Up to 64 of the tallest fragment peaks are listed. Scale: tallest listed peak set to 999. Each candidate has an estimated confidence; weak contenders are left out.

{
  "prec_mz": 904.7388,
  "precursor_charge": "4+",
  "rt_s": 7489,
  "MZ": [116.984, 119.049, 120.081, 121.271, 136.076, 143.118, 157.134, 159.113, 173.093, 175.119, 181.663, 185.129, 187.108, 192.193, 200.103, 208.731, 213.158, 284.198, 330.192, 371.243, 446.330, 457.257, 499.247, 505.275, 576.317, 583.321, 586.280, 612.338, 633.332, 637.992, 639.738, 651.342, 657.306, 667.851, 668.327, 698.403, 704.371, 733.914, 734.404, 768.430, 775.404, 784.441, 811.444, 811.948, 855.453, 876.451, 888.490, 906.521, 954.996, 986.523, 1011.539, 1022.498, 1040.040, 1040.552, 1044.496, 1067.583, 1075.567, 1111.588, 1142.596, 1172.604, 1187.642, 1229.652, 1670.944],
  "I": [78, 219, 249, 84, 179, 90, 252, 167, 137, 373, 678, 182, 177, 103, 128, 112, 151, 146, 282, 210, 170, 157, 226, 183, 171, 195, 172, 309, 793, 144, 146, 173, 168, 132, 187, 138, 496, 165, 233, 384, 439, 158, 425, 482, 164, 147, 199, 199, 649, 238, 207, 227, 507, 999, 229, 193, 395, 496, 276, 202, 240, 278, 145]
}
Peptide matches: {"AAGAEVLGVSLVTNLAAGITGEPLSHAEVLAAGAASATR": "90%"}
Modifications: none
Explained intensity: 44%
Backbone bonds with an ion: 18 of 38
Organism: Mycobacterium tuberculosis
Order not fixed by the main ion series: A1-G3, A4-V6, G8-V9, L11-A16, T20-E22, P23-H26, A27-V29, A35-T38
What each peak is: y1 = 175.12, y5 = 505.28, y6 = 576.32, y7 = 633.33, y8 = 704.37, y9 = 775.40, y10 = 888.49, y13 = 1187.64, y17++ = 811.44, y20++ = 955.00, y21++ = 1011.54, y22++ = 1040.04, y23++ = 1075.57, b3 = 200.10, b6 = 499.25, b7 = 612.34, b9 = 768.43, b10 = 855.45, b8-H2O = 651.34, internal-VLA = 284.20, y17++ isotope = 811.95

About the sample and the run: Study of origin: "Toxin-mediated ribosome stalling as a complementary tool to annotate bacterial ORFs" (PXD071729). The sample originates from Mycobacterium tuberculosis H37Rv. The sample was digested using trypsin. Mass spectrometer used: Orbitrap Eclipse.